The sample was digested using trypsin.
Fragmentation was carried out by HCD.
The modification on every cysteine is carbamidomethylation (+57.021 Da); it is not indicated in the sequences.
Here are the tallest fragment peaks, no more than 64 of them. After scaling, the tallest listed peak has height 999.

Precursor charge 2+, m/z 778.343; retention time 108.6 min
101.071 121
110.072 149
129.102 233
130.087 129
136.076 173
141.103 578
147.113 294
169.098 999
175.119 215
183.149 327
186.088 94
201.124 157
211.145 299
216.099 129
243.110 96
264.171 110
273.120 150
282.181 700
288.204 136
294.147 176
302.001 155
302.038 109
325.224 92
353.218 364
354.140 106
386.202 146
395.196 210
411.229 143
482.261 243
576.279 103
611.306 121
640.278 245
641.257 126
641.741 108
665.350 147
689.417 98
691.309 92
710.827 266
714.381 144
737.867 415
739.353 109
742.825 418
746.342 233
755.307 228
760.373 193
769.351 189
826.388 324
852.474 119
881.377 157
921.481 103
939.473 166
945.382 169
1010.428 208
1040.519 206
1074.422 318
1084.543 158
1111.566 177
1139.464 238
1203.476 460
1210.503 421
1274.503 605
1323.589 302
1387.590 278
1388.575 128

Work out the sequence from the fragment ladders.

The neutral mass of the precursor (m/z 778.343, 2+) is 1554.671 Da.

From the C-terminus, the y series, with water plus one proton (19.018) as its origin:
y1 147.113: +128.095 = K
y2 294.147: +147.034 = M(+15.99)
y3 395.196: +101.049 = T
y5 640.278: +245.082 = a gap that may be M + N (this step gives no order)
y6 755.307: +115.029 = D
y7 945.382: +190.075 = W(+3.99)
y8 1074.422: +129.040 = E
y9 1203.476: +129.054 = E
y10 1274.503: +71.027 = A
y11 1387.590: +113.087 = L/I
What remains between the final y ion and the whole peptide (MH+)? 168.09 = a gap that may be A + P (this step gives no order)

With a proton (1.007) as the starting point, the b ladder from the N-terminus reads:
b2 169.098: +168.091 = a gap that may be A + P (this step gives no order)
b3 282.181: +113.083 = L/I
b4 353.218: +71.037 = A
b5 482.261: +129.043 = E
b6 611.306: +129.045 = E

What the steps support is {168.091}LAEEW(+3.99)D{245.082}TM(+15.99)K; they leave the rest open. L stands for leucine or isoleucine, which have the same mass.

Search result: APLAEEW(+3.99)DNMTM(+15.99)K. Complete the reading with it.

168.091 Da is AP, whose residues add up to 168.090.
245.082 Da is NM, whose residues add up to 245.083.
Calculated mass 1554.669 Da; observed 1554.671 Da.

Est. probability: 90%
Fragment ions: 129.10: y1-18, 130.09: y1-17, 141.10: a2, 147.11: y1, 169.10: b2, 183.15: int PL-28, 211.15: int PL, 264.17: b3-18, 282.18: b3, 294.15: y2, 325.22: a4, 353.22: b4, 395.20: y3, 482.26: b5, 576.28: y5-64, 611.31: b6, 640.28: y5, 691.31: y6-64, 710.83: y12-64(2+), 742.83: y12(2+), 746.34: precursor-64(2+), 755.31: y6, 881.38: y7-64, 945.38: y7, 1010.43: y8-64, 1074.42: y8, 1139.46: y9-64, 1203.48: y9, 1210.50: y10-64, 1274.50: y10, 1323.59: y11-64, 1387.59: y11